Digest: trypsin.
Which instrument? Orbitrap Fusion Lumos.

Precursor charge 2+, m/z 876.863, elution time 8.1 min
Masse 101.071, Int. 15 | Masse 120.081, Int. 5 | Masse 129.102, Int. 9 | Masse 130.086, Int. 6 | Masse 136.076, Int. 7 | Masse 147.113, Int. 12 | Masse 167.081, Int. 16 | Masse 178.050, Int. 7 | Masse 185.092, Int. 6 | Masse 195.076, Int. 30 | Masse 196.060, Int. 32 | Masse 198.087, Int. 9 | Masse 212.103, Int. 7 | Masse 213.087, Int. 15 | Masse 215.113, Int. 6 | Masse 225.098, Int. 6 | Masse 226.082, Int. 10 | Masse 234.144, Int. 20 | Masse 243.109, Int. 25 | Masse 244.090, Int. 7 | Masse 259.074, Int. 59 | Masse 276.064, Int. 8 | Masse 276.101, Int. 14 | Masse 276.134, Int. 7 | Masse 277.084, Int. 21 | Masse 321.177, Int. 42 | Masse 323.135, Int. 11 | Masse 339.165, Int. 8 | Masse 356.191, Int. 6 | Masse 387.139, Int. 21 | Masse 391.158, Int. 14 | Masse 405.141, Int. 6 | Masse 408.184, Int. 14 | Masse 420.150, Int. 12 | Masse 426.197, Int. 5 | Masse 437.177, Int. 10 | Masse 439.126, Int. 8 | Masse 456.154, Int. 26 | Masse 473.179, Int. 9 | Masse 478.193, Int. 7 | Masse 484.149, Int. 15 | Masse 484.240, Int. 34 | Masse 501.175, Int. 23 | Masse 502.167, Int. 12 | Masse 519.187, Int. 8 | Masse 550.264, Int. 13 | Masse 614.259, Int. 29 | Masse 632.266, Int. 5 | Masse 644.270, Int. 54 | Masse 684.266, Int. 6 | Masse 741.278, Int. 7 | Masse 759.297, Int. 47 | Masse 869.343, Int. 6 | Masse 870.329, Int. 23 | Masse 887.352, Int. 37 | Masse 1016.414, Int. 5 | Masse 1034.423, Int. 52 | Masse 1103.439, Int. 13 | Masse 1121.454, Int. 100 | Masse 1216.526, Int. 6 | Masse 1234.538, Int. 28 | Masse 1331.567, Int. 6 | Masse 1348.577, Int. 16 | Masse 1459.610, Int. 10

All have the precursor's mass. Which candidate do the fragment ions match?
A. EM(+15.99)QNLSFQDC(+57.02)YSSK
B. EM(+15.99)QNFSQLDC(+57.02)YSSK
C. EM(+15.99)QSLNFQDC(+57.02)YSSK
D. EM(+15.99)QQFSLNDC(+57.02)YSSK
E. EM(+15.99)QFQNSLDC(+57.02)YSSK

A, which is EM(+15.99)QNLSFQDC(+57.02)YSSK. Matched ions (b and y): 15 for A, 11 for B, 11 for C, 10 for D and 9 for E.

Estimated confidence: 99%
Explained peaks:
* 147.113 = y1+ +K
* 234.144 = y2+ +S
* 321.177 = y3+ +S
* 484.240 = y4+ +Y
* 644.270 = y5+ +C(+57.02)
* 759.297 = y6+ +D
* 887.352 = y7+ +Q
* 1034.423 = y8+ +F
* 1121.454 = y9+ +S
* 1234.538 = y10+ +L
* 1348.577 = y11+ +N
* 277.084 = b2+ +EM(+15.99)
* 405.141 = b3+ +Q
* 519.187 = b4+ +N
* 632.266 = b5+ +L
* 129.102 = y1-H2O+
* 130.086 = y1-NH3+
* 869.343 = y7-H2O+
* 870.329 = y7-NH3+
* 1016.414 = y8-H2O+
* 1103.439 = y9-H2O+
* 1216.526 = y10-H2O+
* 1459.610 = y12-NH3+
* 213.087 = b2-CH4SO+
* 259.074 = b2-H2O+
* 501.175 = b4-H2O+
* 614.259 = b5-H2O+
* 215.113 = int QN-CO
* 243.109 = int QN
* 244.090 = int QD
* 276.064 = int DC(+57.02)
* 276.101 = int M(+15.99)Q
* 276.134 = int FQ
* 356.191 = int QNL
* 391.158 = int FQD
* 439.126 = int DC(+57.02)Y
* 478.193 = int SFQD
* 101.071 = imm(Q)
* 120.081 = imm(F)
* 136.076 = imm(Y)